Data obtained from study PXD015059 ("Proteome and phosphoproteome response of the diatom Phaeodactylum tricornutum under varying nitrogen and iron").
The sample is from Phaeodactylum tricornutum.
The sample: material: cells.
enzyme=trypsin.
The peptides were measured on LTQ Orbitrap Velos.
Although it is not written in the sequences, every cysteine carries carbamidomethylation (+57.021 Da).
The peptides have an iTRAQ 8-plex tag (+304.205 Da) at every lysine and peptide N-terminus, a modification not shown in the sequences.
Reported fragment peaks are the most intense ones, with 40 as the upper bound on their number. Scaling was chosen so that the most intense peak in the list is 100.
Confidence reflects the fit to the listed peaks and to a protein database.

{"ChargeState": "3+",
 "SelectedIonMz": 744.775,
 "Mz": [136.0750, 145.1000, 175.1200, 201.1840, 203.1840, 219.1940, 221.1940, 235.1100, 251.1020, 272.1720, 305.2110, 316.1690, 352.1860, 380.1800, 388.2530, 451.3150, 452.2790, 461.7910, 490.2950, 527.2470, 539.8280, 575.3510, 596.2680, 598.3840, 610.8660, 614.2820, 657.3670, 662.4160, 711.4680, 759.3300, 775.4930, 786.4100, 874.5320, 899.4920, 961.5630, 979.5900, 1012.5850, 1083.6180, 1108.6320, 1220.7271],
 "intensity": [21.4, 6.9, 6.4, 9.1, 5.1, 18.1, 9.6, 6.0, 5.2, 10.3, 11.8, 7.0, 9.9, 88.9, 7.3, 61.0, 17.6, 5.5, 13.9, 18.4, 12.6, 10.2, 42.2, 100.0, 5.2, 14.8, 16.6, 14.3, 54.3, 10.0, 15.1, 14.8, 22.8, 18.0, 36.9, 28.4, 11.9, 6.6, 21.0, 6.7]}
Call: FPILFGVAAILEGNLTPR
Match confidence: confident, 99%
Alternatives: none found
Modifications: only the fixed ones | Share of listed intensity explained: 27% | Bond coverage: 11 of 17 | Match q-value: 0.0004 | Measured neutral mass: 2231.303 Da
Fragment assignments: 175.1200: y1, 272.1720: y2, 305.2110: tag ion, 452.2790: b1, 657.3670: y6, 662.4160: b3, 775.4930: b4, 786.4100: y7, 899.4920: y8, 961.5630: b6-H2O, 979.5900: b6, 1012.5850: y9, 1083.6180: y10, 1220.7271: b9